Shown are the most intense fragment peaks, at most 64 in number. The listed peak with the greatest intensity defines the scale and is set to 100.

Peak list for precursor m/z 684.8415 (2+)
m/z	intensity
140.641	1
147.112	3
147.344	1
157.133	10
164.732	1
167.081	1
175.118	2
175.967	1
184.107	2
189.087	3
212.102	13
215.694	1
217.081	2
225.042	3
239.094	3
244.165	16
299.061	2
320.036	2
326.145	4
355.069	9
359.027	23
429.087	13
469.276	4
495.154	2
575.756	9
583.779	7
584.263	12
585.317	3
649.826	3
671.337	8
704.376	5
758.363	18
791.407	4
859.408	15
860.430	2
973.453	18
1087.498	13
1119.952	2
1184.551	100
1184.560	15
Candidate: ALPNNTSS[Formyl]SPQPK
How sure: possible, 45%
Next best: ALPNNTSSS[Formyl]PQPK (possible, 45%)
These differ only in where the modification sits.
Source protein: Cellular tumor antigen p53 (TP53, P04637); Protein's organism: Homo sapiens; Neutral mass: 1367.668 Da
Fragment matches (first sequence): y1 at 147.112; a2 at 157.133; int PN-CO at 184.107; int TS at 189.087; int PN at 212.102; y2 at 244.165; int PNN at 326.145; y4 at 469.276; y11-H2O 2+ at 583.779; y11-NH3 2+ at 584.263; y6 at 671.337; y7 at 758.363; y8 at 859.408; y9 at 973.453; y10 at 1087.498; y11 at 1184.551

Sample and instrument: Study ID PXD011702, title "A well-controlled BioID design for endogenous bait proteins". Species sampled: Homo sapiens. Conditions of this sample: strain: HCT116; material: cells; treatment: doxorubicin and biotin; dose: doxorubicin 1 µM; biotin 50 µM; time: 24 h; medium: McCoy's 5A with dialyzed FBS; extract: streptavidin enrichment of biotinylated proteins. Cleaved with trypsin. MS/MS acquired on Q Exactive. These are deconvoluted peaks, so an ion of higher charge, the precursor included, can appear at its 1+ m/z.